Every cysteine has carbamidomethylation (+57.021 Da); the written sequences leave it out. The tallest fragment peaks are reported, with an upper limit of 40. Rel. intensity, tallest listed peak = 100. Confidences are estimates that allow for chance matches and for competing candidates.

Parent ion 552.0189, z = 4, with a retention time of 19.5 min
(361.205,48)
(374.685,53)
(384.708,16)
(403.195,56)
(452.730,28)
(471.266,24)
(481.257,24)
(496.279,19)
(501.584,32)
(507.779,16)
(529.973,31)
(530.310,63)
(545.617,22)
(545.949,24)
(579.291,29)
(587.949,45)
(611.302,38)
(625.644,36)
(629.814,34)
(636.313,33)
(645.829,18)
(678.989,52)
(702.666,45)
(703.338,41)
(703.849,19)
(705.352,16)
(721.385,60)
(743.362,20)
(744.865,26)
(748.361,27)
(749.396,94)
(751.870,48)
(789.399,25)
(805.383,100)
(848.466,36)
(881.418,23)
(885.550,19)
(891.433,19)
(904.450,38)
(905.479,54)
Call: VACLCVPDYADRPREEVR
Estimated probability: 0.90
Alternatives: none close
Modified residues: only the fixed ones
Precursor error: -0.1 ppm
Backbone bonds with an ion: 7 of 17
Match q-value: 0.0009
From protein: AMP-binding protein (HNV28_14810, A0A7Y4II21)
Protein positions: 1037-1054
Protein's organism: Myxococcus xanthus
Precursor neutral mass: 2204.046 Da
Order taken from the database: C5-V6, P7-D8, Y9-D11, R12-R18
Interpreted peaks: 384.708: y6-NH3^2, 471.266: y7^2, 501.584: y12^3, 587.949: y14^3, 625.644: y15^3, 645.829: y10^2, 678.989: y16^3, 702.666: y17^3, 743.362: y12-NH3^2, 751.870: y12^2, 881.418: y14^2

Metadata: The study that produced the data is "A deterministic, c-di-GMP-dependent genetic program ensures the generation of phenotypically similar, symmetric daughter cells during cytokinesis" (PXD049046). Species: Myxococcus xanthus. Recorded for this sample: material: cells; treatment: biotin 100 µM and cephalexin 35 µg/ml; time: 4 h; medium: 1% CTT liquid medium; extract: streptavidin enrichment of biotinylated proteins, on-bead tryptic digest. The protease here was trypsin. Instrument and fragmentation method: Orbitrap Exploris 480, HCD.